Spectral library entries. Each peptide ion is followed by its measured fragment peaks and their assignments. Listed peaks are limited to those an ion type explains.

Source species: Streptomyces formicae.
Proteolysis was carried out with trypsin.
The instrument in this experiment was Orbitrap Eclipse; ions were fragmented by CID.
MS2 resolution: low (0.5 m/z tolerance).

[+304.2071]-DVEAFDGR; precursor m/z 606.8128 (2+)
[215.1,22] "y2-NH3"
[232.1,390] "y2"
[420.3,165] "b1"
[519.3,33] "b2"
[565.3,145] "y5"
[566.3,25] "y5 13C"
[597.9,177] "parent-H2O²⁺"
[648.4,165] "b3"
[694.2,23] "y6"
[719.3,70] "b4"
[793.5,182] "y7"
[794.4,34] "y7 13C"
[866.5,64] "b5"
[981.5,999] "b6"
[982.5,87] "b6 13C"
[1038.5,36] "b7"
[1039.5,15] "b7 13C"
P(correct): 0.99